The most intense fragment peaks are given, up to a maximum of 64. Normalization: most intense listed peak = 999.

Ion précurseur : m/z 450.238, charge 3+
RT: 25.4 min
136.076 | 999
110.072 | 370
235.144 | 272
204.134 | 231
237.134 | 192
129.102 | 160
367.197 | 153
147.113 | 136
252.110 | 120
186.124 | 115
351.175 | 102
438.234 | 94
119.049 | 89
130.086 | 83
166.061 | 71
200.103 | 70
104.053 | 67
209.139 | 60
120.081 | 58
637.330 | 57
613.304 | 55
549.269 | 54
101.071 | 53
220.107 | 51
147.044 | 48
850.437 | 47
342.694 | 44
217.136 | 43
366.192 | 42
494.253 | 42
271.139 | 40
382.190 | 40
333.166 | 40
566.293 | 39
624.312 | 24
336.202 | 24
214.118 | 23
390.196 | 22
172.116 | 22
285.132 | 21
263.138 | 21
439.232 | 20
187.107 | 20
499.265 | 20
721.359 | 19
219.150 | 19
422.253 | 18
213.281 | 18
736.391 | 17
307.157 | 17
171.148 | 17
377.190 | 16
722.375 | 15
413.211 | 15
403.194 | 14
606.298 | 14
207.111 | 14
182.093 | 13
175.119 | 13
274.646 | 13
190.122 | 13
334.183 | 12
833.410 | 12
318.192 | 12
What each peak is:
147.113 → y1
204.134 → y2
367.197 → y3
438.234 → y4
566.293 → y5
637.330 → y6
736.391 → y7
850.437 → y8
494.253 → y9^2
263.138 → b2
499.265 → b4
613.304 → b5
307.157 → b5^2
129.102 → y1-H2O
130.086 → y1-NH3
186.124 → y2-H2O
187.107 → y2-NH3
549.269 → y5-NH3
833.410 → y8-NH3
235.144 → a2
200.103 → internal AQ
209.139 → internal VH-CO
214.118 → internal NV
237.134 → internal VH
252.110 → internal HN
271.139 → internal AQA
336.202 → internal VVH
351.175 → internal VHN
413.211 → internal NVAQ
101.071 → immonium Q
110.072 → immonium H
136.076 → immonium Y
Best candidate: YVVHNVAQAYGK 99%
Chemical formula: C62H93N17O17
Calculated mass: 1347.6935 Da
Intensity explained: 80%
Protein: Glutamine synthetase (SAMN04488557_1075, A0A1I7N2D0)
Neutral mass: 1347.692 Da
Residues the ladder does not order: Y1-V2
Probably mixed in: MIHFVPPHNEK (3+), giving b3 382.190, y3 390.196, y5 624.312, y6 721.359

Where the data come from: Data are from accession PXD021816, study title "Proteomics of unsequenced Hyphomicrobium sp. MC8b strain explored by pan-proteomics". Source species: Hyphomicrobium sp. MC8b. Experimental condition: strain: MC8b; material: cells; medium: mineral minimal medium; time: exponential phase; genome: PRJEB40967. Digest: trypsin. Instrument: Q Exactive HF.